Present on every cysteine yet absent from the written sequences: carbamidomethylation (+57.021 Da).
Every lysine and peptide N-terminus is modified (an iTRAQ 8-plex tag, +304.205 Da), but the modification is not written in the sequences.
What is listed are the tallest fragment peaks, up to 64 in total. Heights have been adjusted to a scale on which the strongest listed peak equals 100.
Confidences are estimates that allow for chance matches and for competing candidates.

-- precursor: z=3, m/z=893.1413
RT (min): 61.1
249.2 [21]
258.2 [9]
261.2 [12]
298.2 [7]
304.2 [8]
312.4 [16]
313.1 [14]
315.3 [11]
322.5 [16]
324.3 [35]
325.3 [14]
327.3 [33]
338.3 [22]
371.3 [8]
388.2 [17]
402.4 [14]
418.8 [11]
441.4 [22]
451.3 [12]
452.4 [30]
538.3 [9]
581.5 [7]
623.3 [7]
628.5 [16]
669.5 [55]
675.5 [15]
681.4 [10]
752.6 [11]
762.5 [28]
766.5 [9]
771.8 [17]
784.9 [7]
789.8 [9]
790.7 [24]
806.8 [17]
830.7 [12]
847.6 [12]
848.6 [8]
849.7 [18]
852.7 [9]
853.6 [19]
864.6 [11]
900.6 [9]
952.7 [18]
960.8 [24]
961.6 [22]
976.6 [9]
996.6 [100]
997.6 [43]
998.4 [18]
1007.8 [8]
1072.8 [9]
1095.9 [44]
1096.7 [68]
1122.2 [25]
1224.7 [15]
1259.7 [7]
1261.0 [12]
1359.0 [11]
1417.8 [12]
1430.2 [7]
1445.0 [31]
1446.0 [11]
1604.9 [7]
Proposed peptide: LQEDGLLADVSHVIVDEVHER
Estimated probability: 0.99
Matched intensity: 34%
Bond coverage: 12 of 20
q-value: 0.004
Observed mass: 2676.402 Da
Order taken from the database: L1-E3, A8-D9, S11-H12, I14-D16, E17-V18, E20-R21
Peaks accounted for: [(304.2, "y2"), (441.4, "y3"), (669.5, "y5"), (675.5, "b3"), (766.5, "y6-H2O"), (790.7, "b4"), (830.7, "b5-NH3"), (847.6, "b5"), (848.6, "b5 isotope"), (960.8, "b6"), (996.6, "y8"), (997.6, "y8 isotope"), (1095.9, "y9"), (1259.7, "b9"), (1359.0, "b10"), (1604.9, "y14")]

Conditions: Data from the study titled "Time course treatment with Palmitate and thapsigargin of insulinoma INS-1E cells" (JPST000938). Sampled organism(s): Rattus rattus. Experimental condition: material: INS-1E insulinoma cells; strain: INS-1E. Proteins were proteolysed with trypsin. Instrument = LTQ Orbitrap Velos; fragmentation = CID. The fragment scans are low resolution (about ±0.5 m/z).